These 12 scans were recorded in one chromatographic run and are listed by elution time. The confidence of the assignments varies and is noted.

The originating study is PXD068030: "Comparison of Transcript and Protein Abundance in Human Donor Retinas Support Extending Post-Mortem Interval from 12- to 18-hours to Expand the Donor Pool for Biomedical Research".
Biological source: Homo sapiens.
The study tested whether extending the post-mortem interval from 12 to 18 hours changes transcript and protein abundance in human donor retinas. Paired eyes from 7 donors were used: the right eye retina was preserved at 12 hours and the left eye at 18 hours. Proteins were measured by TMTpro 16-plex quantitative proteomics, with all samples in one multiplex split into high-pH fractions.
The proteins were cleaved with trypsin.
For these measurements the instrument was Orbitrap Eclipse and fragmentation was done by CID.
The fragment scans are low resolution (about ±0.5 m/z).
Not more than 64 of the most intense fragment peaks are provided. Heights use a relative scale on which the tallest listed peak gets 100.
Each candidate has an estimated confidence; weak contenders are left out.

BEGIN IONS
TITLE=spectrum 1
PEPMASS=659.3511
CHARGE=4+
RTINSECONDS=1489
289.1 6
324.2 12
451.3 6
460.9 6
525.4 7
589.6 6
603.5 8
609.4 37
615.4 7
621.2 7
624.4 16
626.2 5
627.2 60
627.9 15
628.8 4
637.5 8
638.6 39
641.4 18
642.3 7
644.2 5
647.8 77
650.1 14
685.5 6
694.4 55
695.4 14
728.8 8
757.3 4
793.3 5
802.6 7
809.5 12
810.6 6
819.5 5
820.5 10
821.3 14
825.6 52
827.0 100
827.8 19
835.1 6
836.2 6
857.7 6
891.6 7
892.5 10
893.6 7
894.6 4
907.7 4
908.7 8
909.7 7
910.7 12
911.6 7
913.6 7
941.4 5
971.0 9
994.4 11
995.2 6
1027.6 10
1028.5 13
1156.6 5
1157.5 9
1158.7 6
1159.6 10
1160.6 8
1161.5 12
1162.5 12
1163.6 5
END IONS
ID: [+304.2071]-RADSGEEENTK[+304.2071]N[+0.9840]GGEK[+304.2071] (probable, 95%)
PTMs: a TMTpro tag on the N-terminus, a TMTpro tag on K11, deamidation on N12 and a TMTpro tag on K16
Mass error: +1.5 ppm
Intensity explained: 30%
Protein: Protein PBDC1 (PBDC1, Q9BVG4)
Explained peaks:
* 647.8 = b12+++
* 694.4 = y4+
* 609.4 = b11+++
* 695.4 = y4+ isotope
* 324.2 = b3++
* 809.5 = y5+
* 994.4 = y13++
* 892.5 = a6+
* 971.0 = b12++
* 637.5 = y3+
* 525.4 = b7++
* 460.9 = b6++
* 810.6 = y5+ isotope
* 451.3 = y1+

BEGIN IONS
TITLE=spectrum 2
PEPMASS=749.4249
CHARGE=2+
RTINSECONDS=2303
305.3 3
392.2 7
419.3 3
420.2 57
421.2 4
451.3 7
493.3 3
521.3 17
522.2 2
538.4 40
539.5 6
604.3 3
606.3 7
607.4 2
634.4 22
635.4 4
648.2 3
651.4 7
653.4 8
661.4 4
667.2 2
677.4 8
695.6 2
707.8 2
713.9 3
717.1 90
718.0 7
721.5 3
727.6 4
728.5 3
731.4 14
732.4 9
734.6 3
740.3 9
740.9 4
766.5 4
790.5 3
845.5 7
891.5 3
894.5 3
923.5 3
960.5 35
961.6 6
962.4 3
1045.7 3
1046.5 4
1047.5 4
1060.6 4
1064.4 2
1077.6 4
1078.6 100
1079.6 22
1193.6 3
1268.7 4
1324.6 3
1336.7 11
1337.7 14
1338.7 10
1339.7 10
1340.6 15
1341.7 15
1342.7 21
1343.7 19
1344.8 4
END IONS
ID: [+304.2071]-DPSQLN[+0.9840]SK[+304.2071] (secure, 99%)
PTMs: a TMTpro tag on the N-terminus, deamidation on N6 and a TMTpro tag on K8
Mass error: +1.4 ppm
Intensity explained: 50%
Protein: THUMP domain-containing protein 1 (THUMPD1, Q9NXG2)
Explained peaks:
* 1078.6 = y7+
* 420.2 = b1+
* 538.4 = y2+
* 960.5 = b6+
* 1079.6 = y7+ isotope
* 521.3 = y2-NH3+
* 732.4 = b4+
* 740.3 = precursor-H2O++
* 653.4 = y3+
* 845.5 = b5+
* 392.2 = a1+
* 451.3 = y1+
* 961.6 = b6+ isotope
* 539.5 = y2+ isotope
* 1060.6 = y7-H2O+
* 766.5 = y4+
* 1047.5 = b7+
* 421.2 = b1+ isotope
* 894.5 = y5+
* 604.3 = b3+
* 522.2 = y2-NH3+ isotope

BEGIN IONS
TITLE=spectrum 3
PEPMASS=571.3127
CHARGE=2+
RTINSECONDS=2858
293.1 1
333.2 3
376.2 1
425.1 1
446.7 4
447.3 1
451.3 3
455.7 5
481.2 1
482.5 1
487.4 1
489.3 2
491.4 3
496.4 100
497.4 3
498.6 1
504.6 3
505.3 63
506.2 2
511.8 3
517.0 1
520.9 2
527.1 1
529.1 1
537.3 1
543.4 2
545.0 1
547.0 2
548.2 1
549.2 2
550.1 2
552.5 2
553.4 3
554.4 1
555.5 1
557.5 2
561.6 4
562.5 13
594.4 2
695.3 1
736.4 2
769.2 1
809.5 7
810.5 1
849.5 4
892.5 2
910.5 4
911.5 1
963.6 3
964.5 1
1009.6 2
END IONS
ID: [+304.2071]-AAGTGFTVN (probable, 90%)
PTMs: a TMTpro tag on the N-terminus
Mass error: +0.8 ppm
Intensity explained: 11%
Protein: Protein deacetylase HDAC6 (HDAC6, Q9UBN7)
Explained peaks:
* 562.5 = precursor-H2O++
* 809.5 = b6+
* 910.5 = b7+
* 333.2 = y3+
* 1009.6 = b8+
* 911.5 = b7+ isotope
* 810.5 = b6+ isotope

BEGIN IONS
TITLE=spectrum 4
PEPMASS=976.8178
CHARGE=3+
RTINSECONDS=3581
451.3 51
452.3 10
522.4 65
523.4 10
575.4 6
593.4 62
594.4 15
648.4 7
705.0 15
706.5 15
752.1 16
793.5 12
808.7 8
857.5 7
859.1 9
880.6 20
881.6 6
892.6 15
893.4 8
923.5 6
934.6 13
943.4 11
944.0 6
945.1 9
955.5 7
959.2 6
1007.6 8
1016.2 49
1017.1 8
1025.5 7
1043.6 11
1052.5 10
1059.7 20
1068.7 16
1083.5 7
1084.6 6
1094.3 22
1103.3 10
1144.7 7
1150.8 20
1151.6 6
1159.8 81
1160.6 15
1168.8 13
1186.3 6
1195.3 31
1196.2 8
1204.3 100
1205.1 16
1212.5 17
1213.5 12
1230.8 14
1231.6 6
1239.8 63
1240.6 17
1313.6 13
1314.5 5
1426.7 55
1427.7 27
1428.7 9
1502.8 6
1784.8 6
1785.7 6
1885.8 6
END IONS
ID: [+304.2071]-SYNDGNQETLN[+0.9840]GDATYSSLAAK[+304.2071] (probable, 90%)
PTMs: a TMTpro tag on the N-terminus, deamidation on N11 and a TMTpro tag on K22
Mass error: +1.2 ppm
Intensity explained: 81%
Explained peaks:
* 1204.3 = b20++
* 1159.8 = b19-H2O++
* 522.4 = y2+
* 1239.8 = b21++
* 593.4 = y3+
* 1426.7 = b10+
* 451.3 = y1+
* 1016.2 = b16-H2O++
* 1195.3 = b20-H2O++
* 1427.7 = b10+ isotope
* 880.6 = y6+
* 1059.7 = b17-H2O++
* 1212.5 = b8+
* 752.1 = y12++
* 1068.7 = b17++
* 594.4 = y3+ isotope
* 706.5 = y4+
* 1230.8 = b21-H2O++
* 934.6 = b15-H2O++
* 1313.6 = b9+
* 1168.8 = b19++
* 793.5 = y5+
* 1213.5 = b8+ isotope
* 1043.6 = y7+
* 943.4 = b15++
* 523.4 = y2+ isotope
* 452.3 = y1+ isotope
* 1103.3 = b18-H2O++
* 859.1 = y14++
* 808.7 = y13++
* 1083.5 = b7+
* 857.5 = b13++
* 955.5 = b6+
* 1144.7 = y8+
* 881.6 = y6+ isotope
* 1084.6 = b7+ isotope
* 1784.8 = b14+
* 923.5 = y15++
* 1502.8 = y12+
* 1885.8 = b15+
* 575.4 = y3-H2O+
* 1785.7 = b14+ isotope
* 1314.5 = b9+ isotope

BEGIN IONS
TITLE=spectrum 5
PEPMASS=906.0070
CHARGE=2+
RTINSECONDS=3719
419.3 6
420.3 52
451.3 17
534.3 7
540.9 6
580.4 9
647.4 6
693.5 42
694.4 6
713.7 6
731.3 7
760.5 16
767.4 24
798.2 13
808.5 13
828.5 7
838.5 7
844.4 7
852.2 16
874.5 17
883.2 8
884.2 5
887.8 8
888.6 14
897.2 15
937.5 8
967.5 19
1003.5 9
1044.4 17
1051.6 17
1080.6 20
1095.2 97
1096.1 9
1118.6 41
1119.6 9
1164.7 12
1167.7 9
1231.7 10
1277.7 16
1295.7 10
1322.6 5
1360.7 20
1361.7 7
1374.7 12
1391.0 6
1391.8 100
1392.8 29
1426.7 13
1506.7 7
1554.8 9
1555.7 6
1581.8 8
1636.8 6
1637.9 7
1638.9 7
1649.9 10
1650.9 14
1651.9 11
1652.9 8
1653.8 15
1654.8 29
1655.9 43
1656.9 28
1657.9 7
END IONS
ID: [+304.2071]-NN[+0.9840]LLNEDLEK[+304.2071] (favoured, 70%); or [+304.2071]-N[+0.9840]NLLNEDLEK[+304.2071] (outside chance, 30%)
The peaks do not settle the modification site.
Protein: Protein kinase C and casein kinase substrate in neurons protein 1 (PACSIN1, Q9BY11)
Explained peaks, assuming the first:
* 693.5 = y3+
* 1118.6 = b7+
* 1392.8 = y9+
* 1360.7 = b9+
* 874.5 = b5+
* 1051.6 = y6+
* 451.3 = y1+
* 1277.7 = y8+
* 760.5 = b4+
* 897.2 = precursor-H2O++
* 808.5 = y4+
* 1164.7 = y7+
* 1374.7 = y9-H2O+
* 1231.7 = b8+
* 1003.5 = b6+
* 580.4 = y2+
* 1119.6 = b7+ isotope
* 937.5 = y5+
* 534.3 = b2+
* 1361.7 = b9+ isotope
* 647.4 = b3+
* 419.3 = b1+
* 694.4 = y3+ isotope

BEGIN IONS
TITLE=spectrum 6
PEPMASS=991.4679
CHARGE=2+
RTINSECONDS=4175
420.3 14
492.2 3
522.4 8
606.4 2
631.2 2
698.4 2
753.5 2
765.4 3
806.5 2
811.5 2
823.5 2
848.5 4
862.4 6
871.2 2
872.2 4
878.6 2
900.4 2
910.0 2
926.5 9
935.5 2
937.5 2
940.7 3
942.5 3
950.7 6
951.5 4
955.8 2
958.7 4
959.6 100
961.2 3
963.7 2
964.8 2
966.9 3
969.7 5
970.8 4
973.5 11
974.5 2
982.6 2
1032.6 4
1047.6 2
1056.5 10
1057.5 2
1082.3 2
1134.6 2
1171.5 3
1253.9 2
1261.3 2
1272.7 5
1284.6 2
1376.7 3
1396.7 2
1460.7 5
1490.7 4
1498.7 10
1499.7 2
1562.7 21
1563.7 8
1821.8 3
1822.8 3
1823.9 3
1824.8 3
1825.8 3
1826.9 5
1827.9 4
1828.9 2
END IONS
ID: [+304.2071]-N[+0.9840]GEFFM[+15.9949]SPNDFVTR (secure, 99%)
PTMs: a TMTpro tag on the N-terminus, deamidation on N1 and oxidation on M6
Mass error: +0.0 ppm
Intensity explained: 20%
Protein: Electrogenic aspartate/glutamate antiporter SLC25A13, mitochondrial (SLC25A13, Q9UJS0)
Explained peaks:
* 1562.7 = y13+
* 420.3 = b1+
* 522.4 = y4+
* 1563.7 = y13+ isotope
* 1460.7 = b10+
* 848.5 = y7+
* 1376.7 = y11+
* 935.5 = y8+
* 1134.6 = b7+
* 606.4 = b3+
* 1047.6 = b6+

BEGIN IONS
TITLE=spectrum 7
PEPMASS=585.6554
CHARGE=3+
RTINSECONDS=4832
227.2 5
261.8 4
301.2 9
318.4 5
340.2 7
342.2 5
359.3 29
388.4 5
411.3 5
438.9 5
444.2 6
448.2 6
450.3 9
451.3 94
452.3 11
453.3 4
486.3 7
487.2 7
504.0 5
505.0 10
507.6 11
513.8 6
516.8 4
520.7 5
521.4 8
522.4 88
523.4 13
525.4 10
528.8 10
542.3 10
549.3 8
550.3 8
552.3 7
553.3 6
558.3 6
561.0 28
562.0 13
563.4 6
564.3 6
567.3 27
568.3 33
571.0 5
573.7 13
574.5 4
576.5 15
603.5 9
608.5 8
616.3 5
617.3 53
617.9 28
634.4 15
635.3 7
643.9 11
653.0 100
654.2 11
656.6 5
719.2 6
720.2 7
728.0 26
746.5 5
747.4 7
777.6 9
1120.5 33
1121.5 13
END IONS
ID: NSVFSVLDEEIAK[+304.2071] (secure, 99%)
PTMs: a TMTpro tag on K13
Mass error: +1.2 ppm
Intensity explained: 59%
Protein: Microtubule-actin cross-linking factor 1, isoforms 1/2/3/4/5 (MACF1, Q9UPN3)
Explained peaks:
* 653.0 = b12++
* 451.3 = y1+
* 522.4 = y2+
* 617.3 = b11++
* 1120.5 = b10+
* 561.0 = b10++
* 728.0 = y10++
* 634.4 = b6+
* 1121.5 = b10+ isotope
* 523.4 = y2+ isotope
* 643.9 = b12-H2O++
* 452.3 = y1+ isotope
* 654.2 = y9++
* 505.0 = y6++
* 777.6 = y11++
* 301.2 = b3+
* 747.4 = b7+
* 487.2 = b9-H2O++
* 448.2 = b4+
* 746.5 = y4-H2O+
* 616.3 = b6-H2O+
* 261.8 = y2++

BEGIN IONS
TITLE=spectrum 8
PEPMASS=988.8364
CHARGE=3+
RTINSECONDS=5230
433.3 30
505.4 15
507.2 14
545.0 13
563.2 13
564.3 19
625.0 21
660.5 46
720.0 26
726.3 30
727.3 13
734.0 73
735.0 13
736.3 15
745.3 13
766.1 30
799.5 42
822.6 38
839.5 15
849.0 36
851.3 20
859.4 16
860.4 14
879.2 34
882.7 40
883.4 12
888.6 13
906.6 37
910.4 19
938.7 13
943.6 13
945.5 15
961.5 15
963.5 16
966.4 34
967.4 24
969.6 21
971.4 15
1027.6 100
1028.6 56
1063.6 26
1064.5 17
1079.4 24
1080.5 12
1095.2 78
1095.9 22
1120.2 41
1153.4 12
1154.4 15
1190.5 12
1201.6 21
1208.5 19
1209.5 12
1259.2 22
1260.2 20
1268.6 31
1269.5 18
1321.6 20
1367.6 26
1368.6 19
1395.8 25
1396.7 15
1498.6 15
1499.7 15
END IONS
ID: [+304.2071]-QPPLSTVPADGYILELDDGN[+0.9840]GGQFR (probable, 85%)
PTMs: a TMTpro tag on the N-terminus and deamidation on N20
Mass error: +1.2 ppm
Intensity explained: 39%
Protein: E3 ubiquitin-protein ligase TRIM9 (TRIM9, Q9C026)
Explained peaks:
* 1027.6 = b7+
* 1028.6 = b7+ isotope
* 799.5 = y14++
* 822.6 = b13++
* 879.2 = b14++
* 966.4 = y9+
* 433.3 = b1+
* 766.1 = b12++
* 1395.8 = b24++
* 1079.4 = y10+
* 967.4 = y9+ isotope
* 969.6 = y18++
* 1321.6 = y12+
* 851.3 = y8+
* 1208.5 = y11+
* 564.3 = y5+
* 736.3 = y7+
* 507.2 = y4+
* 943.6 = b15++
* 1209.5 = y11+ isotope
* 1190.5 = y11-H2O+
* 1080.5 = y10+ isotope

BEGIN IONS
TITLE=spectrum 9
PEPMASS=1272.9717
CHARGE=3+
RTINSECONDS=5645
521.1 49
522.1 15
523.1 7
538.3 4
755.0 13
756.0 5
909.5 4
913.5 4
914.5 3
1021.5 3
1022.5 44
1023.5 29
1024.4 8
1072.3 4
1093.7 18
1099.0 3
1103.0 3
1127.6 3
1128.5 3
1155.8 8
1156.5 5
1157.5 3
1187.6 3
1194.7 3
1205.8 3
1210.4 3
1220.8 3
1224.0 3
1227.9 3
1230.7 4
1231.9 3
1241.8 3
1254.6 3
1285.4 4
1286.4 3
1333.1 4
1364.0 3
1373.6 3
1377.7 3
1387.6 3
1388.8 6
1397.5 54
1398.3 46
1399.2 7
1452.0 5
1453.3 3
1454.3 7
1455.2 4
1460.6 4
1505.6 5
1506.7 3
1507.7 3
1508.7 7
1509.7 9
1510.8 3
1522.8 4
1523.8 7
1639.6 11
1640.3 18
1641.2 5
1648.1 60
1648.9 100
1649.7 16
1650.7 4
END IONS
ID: [+304.2071]-SGDMTLIPEQEPMEIDSEPGVENVFEVSK[+304.2071] picked at isotope +2 (outside chance, 30%); or [+304.2071]-SGDMTLIPEQEPMEIDSEPGVEN[+0.9840]VFEVSK[+304.2071] picked at isotope +1 (outside chance, 25%)
The extra dalton could be deamidation or an isotope peak.
Explained peaks, assuming the first:
* 1397.5 = y22++
* 1022.5 = b7+
* 1023.5 = b7+ isotope
* 755.0 = y11++
* 1639.6 = b27++
* 1508.7 = y11+
* 1505.6 = b11+
* 909.5 = b6+
* 538.3 = y2+
* 913.5 = y5+
* 1506.7 = b11+ isotope
* 914.5 = y5+ isotope

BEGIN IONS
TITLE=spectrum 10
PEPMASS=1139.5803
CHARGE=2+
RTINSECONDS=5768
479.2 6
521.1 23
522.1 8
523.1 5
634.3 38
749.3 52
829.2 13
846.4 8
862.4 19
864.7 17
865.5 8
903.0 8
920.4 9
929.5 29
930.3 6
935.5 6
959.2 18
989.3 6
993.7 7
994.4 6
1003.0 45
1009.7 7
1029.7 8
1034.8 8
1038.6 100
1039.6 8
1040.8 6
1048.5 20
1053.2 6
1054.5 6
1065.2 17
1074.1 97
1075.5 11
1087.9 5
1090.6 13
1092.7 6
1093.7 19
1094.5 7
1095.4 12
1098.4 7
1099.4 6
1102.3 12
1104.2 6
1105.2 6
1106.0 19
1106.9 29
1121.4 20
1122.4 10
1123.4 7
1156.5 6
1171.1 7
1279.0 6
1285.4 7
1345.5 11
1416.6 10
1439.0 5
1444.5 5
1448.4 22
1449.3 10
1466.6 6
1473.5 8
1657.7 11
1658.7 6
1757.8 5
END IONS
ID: [+304.2071]-SSPGQTPEEGAQALAEFAAL (probable, 90%)
PTMs: a TMTpro tag on the N-terminus
Mass error: +0.5 ppm
Intensity explained: 8%
Protein: Tubulin--tyrosine ligase-like protein 12 (TTLL12, Q14166)
Explained peaks:
* 862.4 = b6+
* 1345.5 = b11+
* 1657.7 = b14+
* 1416.6 = y14+
* 1473.5 = b12+
* 1658.7 = b14+ isotope
* 479.2 = b2+

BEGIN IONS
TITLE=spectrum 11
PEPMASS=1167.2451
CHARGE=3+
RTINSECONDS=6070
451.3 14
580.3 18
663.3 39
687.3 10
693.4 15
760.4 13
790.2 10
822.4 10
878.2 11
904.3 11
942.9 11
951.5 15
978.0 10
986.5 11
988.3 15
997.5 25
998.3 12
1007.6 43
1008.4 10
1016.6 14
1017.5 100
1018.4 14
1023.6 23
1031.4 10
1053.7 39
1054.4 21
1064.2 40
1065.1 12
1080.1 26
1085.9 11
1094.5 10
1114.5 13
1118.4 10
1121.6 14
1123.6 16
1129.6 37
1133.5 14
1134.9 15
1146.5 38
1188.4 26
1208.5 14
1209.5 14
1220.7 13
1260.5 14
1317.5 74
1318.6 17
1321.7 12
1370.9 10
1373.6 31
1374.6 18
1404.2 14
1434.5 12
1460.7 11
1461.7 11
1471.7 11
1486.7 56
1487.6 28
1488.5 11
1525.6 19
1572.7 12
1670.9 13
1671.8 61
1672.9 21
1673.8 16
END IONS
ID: [+304.2071]-YGESYLDQILN[+0.9840]GM[+15.9949]DEELGSLEELEK[+304.2071] (probable, 90%)
PTMs: a TMTpro tag on the N-terminus, deamidation on N11, oxidation on M13 and a TMTpro tag on K25
Mass error: +1.1 ppm
Intensity explained: 44%
Protein: Ankyrin-1 (ANK1, P16157)
Explained peaks:
* 1017.5 = b6+
* 1486.7 = b10+
* 1007.6 = y15++
* 1064.2 = y16++
* 1146.5 = b17++
* 1373.6 = b9+
* 1487.6 = b10+ isotope
* 1525.6 = b24++
* 580.3 = y2+
* 1374.6 = b9+ isotope
* 693.4 = y3+
* 951.5 = y5+
* 1260.5 = b8+
* 1133.5 = y7-H2O+
* 451.3 = y1+
* 1208.5 = y8+
* 1018.4 = b6+ isotope
* 1016.6 = b15-H2O++
* 1404.2 = b22++
* 1114.5 = b7-H2O+
* 1321.7 = y9+
* 1460.7 = b23++
* 904.3 = b5+
* 822.4 = y4+

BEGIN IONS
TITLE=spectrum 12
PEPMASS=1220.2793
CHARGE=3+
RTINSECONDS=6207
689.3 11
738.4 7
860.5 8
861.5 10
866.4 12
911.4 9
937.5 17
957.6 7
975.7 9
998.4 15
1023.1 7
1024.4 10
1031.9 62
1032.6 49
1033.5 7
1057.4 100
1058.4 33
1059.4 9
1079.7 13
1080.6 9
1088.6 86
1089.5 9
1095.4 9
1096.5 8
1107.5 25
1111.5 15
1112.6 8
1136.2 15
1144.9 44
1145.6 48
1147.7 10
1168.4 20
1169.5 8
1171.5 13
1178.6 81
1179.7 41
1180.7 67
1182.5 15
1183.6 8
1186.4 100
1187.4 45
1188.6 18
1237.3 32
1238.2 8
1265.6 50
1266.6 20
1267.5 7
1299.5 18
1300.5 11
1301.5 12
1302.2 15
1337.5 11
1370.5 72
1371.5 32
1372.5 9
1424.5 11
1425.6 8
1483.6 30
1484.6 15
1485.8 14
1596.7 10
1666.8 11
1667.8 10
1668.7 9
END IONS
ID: [+304.2071]-QAAYQAGLASPENSEQLIIALEPEAASIYC[+47.9847]R (outside chance, 35%)
Explained peaks:
* 1186.4 = y10+
* 1057.4 = y9+
* 1088.6 = b18++
* 1178.6 = b9+
* 1370.5 = y12+
* 1180.7 = b20++
* 1031.9 = b17++
* 1265.6 = b10+
* 1187.4 = y10+ isotope
* 1144.9 = b19++
* 1179.7 = b9+ isotope
* 1058.4 = y9+ isotope
* 1371.5 = y12+ isotope
* 1237.3 = b21++
* 1483.6 = y13+
* 1107.5 = b8+
* 1266.6 = b10+ isotope
* 1168.4 = y10-H2O+
* 1299.5 = y11+
* 937.5 = b6+
* 1136.2 = b19-H2O++
* 1484.6 = y13+ isotope
* 1302.2 = b22++
* 1079.7 = b18-H2O++
* 866.4 = b5+
* 689.3 = y5+
* 1300.5 = y11+ isotope
* 1596.7 = y14+
* 911.4 = b15++
* 738.4 = b4+
* 1023.1 = b17-H2O++